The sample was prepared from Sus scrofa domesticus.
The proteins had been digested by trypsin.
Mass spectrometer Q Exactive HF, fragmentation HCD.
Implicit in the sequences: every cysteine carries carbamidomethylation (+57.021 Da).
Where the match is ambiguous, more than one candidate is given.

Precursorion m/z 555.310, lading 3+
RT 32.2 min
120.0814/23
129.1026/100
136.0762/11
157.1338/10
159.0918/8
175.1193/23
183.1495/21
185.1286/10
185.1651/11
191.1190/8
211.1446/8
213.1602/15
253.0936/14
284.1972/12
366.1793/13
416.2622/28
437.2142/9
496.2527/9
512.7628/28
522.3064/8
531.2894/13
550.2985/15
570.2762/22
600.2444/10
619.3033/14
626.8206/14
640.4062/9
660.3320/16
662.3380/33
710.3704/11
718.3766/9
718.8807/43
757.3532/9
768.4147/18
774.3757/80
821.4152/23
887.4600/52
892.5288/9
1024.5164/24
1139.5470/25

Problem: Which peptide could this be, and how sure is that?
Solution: KVLAIDHLNEDQLR
Probability: 0.99

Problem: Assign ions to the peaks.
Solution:
mz,ion
774.3757,y6
887.4600,y7
718.8807,y12²⁺
662.3380,y11²⁺
512.7628,y8²⁺
416.2622,y3
1139.5470,y9
1024.5164,y8
175.1193,y1
570.2762,y9²⁺
768.4147,y13²⁺
660.3320,y5
213.1602,internal VL
626.8206,y10²⁺
253.0936,internal DH
366.1793,internal IDH
531.2894,y4
284.1972,internal VLA
710.3704,y12-NH3²⁺
185.1651,internal VL-CO
185.1286,internal LA
157.1338,internal LA-CO
640.4062,b6
757.3532,y6-NH3
437.2142,internal AIDH
211.1446,b2-NH3